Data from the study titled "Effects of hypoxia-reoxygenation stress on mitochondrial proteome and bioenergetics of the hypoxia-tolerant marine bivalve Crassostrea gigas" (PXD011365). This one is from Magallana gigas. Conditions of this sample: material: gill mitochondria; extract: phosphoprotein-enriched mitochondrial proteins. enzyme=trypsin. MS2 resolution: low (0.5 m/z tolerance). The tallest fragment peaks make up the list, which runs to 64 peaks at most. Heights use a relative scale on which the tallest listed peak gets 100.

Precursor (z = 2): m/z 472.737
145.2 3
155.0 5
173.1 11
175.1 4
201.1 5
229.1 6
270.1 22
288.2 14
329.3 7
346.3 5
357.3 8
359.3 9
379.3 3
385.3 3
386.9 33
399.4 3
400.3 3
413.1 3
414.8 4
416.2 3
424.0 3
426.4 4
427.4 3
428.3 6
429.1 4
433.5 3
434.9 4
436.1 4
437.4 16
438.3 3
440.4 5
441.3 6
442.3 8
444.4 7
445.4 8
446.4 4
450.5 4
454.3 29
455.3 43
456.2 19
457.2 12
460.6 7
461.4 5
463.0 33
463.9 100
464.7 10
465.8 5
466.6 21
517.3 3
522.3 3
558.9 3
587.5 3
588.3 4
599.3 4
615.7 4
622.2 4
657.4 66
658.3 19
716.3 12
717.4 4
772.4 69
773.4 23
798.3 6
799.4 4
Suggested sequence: ATDPDVAQK, 99%
Formula: C39H65N11O16; Bond coverage: 6 of 8; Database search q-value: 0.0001; Order not shown by the fragments: D5-V6, A7-Q8
Labelled peaks: 145.2 -> a2; 155.0 -> b2-H2O; 173.1 -> b2; 270.1 -> b3-H2O; 288.2 -> b3; 346.3 -> y3; 385.3 -> b4; 386.9 -> y7++; 437.4 -> y8++; 463.9 -> precursor-H2O++; 599.3 -> b6; 657.4 -> y6; 658.3 -> y6 13C; 772.4 -> y7; 773.4 -> y7 13C; 798.3 -> b8